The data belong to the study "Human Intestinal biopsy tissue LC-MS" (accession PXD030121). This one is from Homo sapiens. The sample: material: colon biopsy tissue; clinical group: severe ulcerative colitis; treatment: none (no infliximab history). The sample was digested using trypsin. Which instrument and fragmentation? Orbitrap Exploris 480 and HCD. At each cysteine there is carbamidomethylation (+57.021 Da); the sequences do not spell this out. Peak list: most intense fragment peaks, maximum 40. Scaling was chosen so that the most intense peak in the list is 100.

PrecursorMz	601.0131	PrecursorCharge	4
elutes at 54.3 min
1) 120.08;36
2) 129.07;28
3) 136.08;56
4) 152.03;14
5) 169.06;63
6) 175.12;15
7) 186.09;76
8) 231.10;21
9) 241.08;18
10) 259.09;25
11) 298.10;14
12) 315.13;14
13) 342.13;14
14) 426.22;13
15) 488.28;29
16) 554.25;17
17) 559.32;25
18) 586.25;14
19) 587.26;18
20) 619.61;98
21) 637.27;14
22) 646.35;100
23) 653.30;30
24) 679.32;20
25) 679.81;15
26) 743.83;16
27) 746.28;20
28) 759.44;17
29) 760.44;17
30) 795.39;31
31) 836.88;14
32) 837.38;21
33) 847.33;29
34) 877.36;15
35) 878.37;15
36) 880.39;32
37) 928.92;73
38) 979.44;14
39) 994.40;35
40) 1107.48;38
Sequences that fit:
1. GQEETPSWEHILFTCCHNR (prob. 99%)
Molecular formula: C102H149N31O33S2 | Share of listed intensity explained: 68% | Protein's organism: Homo sapiens | Precursor neutral mass: 2400.023 Da | Order not shown by the fragments: G1-Q2, H10-I11, H17-N18
Assignments:
m/z 120.08: imm F
m/z 169.06: b2-NH3
m/z 175.12: y1
m/z 186.09: b2
m/z 231.10: int ET
m/z 241.08: int EE-H2O
m/z 259.09: int EE
m/z 298.10: b3-NH3
m/z 315.13: b3
m/z 426.22: y3
m/z 554.25: y8++
m/z 586.25: y4
m/z 587.26: y13+++
m/z 619.61: y14+++
m/z 637.27: int PSWEH
m/z 653.30: y15+++
m/z 679.32: y10++
m/z 743.83: y11++
m/z 746.28: y5
m/z 836.88: y12++
m/z 837.38: y12++ isotope
m/z 847.33: y6
m/z 880.39: y13++
m/z 928.92: y14++
m/z 979.44: y15++
m/z 994.40: y7
m/z 1107.48: y8